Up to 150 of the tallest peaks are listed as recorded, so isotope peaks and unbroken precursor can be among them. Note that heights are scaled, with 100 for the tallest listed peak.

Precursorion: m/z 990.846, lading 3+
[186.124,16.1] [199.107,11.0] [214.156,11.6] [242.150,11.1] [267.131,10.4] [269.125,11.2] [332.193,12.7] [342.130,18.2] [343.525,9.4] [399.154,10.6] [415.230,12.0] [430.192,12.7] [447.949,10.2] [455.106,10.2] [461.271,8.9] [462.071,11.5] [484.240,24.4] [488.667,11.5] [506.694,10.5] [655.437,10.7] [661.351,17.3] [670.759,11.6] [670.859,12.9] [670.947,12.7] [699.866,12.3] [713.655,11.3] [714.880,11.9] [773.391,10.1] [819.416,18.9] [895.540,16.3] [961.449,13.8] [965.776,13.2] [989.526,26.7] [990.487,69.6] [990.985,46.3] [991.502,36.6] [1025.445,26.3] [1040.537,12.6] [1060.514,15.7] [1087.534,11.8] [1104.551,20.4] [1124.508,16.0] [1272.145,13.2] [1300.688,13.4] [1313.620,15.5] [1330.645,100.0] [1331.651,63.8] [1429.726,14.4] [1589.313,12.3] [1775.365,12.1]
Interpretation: AGTGKPVKEGDFIQLVPEDGLSALTDNAK, 90%
PTMs: none
Chemical formula: C130H212N34O45
Monoisotopic mass: 2969.5346 Da
Bonds covered: 10 of 28
Protein: VpsC protein (vpsC, Q8KFK1)
Taxon: Chlorobaculum tepidum
Marked peaks: [(186.124, "int(GK)"), (214.156, "int(IQ-CO)"), (242.150, "int(IQ)"), (269.125, "b_4-H2O"), (332.193, "y_3"), (342.130, "int(PED)"), (399.154, "int(PEDG)"), (415.230, "b_5"), (430.192, "y_4-NH3"), (661.351, "y_6"), (714.880, "b_14^2"), (819.416, "y_8"), (1040.537, "b_11"), (1087.534, "y_11-NH3"), (1104.551, "y_11"), (1300.688, "b_13"), (1313.620, "y_13-NH3"), (1330.645, "y_13"), (1331.651, "y_13 M+1"), (1429.726, "y_14")]

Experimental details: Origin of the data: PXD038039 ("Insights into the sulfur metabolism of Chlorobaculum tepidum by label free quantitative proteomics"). Material from Chlorobaculum tepidum TLS was analysed. Experimental condition: material: whole cell lysate; time: 20 hours post incubation. The peptides result from digestion with trypsin. Fragmented using HCD.